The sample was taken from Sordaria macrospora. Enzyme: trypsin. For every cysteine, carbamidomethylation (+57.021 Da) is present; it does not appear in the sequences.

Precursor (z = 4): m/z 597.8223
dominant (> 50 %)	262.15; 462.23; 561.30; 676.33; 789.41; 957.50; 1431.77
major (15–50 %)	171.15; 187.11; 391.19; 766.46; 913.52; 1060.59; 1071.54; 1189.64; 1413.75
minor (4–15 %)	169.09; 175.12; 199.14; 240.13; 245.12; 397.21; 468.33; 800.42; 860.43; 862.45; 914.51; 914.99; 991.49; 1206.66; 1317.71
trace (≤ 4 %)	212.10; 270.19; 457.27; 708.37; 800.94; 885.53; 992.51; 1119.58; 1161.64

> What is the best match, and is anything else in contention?
VVLRPSNFFEKNPALDVAESR, probability 99%

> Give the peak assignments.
{"y_1+ +R": 175.12, "y_2+ +S": 262.15, "y_3+ +E": 391.19, "y_4+ +A": 462.23, "y_5+ +V": 561.30, "y_6+ +D": 676.33, "y_7+ +L": 789.41, "y_9+ +PA": 957.50, "y_10+ +N": 1071.54, "b_2+ +VV": 199.14, "b_4+ +LR": 468.33, "b_7+ +PSN": 766.46, "b_8+ +F": 913.52, "b_8++": 457.27, "b_9+ +F": 1060.59, "b_10+ +E": 1189.64, "b_11+ +K": 1317.71, "b_12+ +N": 1431.77, "b_14++ +PA": 800.42, "y_2-NH3+": 245.12, "y_15-NH3++": 860.43, "b_12-H2O+": 1413.75, "a_2+": 171.15, "a_8+": 885.53, "a_10+": 1161.64, "int. NP": 212.10, "int. LR": 270.19, "int. PALD": 397.21}

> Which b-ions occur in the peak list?
b2, b4, b7, b8, b9, b10, b11, b12 and b14.

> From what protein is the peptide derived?
Amine oxidase (SMACR_08598, A0A8S8ZVK4), residues 692 to 712.

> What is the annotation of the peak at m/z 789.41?
Peak at m/z 789.41, assigned y_7+: the last 7 residues (LDVAESR), charge 1+.

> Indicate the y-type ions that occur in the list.
y1, y2, y3, y4, y5, y6, y7, y9 and y10.